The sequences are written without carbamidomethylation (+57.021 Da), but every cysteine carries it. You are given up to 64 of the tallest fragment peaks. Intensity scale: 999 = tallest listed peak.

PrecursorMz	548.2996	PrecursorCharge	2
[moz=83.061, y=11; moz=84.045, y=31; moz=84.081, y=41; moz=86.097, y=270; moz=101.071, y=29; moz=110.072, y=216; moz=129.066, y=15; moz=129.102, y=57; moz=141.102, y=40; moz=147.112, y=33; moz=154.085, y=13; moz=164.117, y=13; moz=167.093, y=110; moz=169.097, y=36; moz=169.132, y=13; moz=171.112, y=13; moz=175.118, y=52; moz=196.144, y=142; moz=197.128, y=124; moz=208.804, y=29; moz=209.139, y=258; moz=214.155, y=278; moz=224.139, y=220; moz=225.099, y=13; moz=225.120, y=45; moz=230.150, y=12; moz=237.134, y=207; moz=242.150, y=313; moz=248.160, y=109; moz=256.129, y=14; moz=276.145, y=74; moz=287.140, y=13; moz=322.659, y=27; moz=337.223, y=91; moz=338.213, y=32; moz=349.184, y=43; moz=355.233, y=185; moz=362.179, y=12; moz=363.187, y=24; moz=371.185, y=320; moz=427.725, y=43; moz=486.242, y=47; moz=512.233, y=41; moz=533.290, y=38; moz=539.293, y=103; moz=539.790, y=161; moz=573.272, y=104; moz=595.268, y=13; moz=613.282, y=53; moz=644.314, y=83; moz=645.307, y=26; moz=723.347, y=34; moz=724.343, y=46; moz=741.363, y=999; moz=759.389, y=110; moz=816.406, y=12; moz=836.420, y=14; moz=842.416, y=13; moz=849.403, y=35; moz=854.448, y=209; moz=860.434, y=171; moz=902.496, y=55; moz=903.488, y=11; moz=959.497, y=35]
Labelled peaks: y1 at 175.118 | y3 at 349.184 | y4 at 486.242 | y5 at 573.272 | y5^2 at 287.140 | y6 at 644.314 | y6^2 at 322.659 | y7 at 741.363 | y7^2 at 371.185 | y8 at 854.448 | y8^2 at 427.725 | b2 at 242.150 | b3 at 355.233 | y7-H2O at 723.347 | y7-NH3 at 724.343 | y7-H2O^2 at 362.179 | b2-H2O at 224.139 | b2-NH3 at 225.120 | b3-H2O at 337.223 | a1 at 101.071 | a2 at 214.155 | precursor-H2O^2 at 539.293 | precursor-NH3^2 at 539.790 | PA-CO internal at 141.102 | PA internal at 169.097 | SH internal at 225.099 | PAS internal at 256.129 | imm(Q-NH3) at 84.045 | imm(L/I) at 86.097 | imm(H) at 110.072
Top hit: QLLPASHSSR
Conf.: 99%
Mods: none
Molecular formula: C46H78N16O15
Calculated monoisotopic mass: 1094.5833 Da
Explained intensity: 68%
Species: Amycolatopsis mediterranei
Another precursor seems to contribute: HVTPEGLDTK, charge 2, m/z 548.78; its peaks: y1 at 147.112 | b2 at 237.134 | y2 at 248.160 | y3 at 363.187 | y5 at 533.290 | y7 at 759.389 | y8 at 860.434 | y9 at 959.497

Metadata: The sample was sourced from Amycolatopsis mediterranei S699. Sample conditions: material: cells. enzyme=trypsin. Tandem mass spectra were obtained on Q Exactive.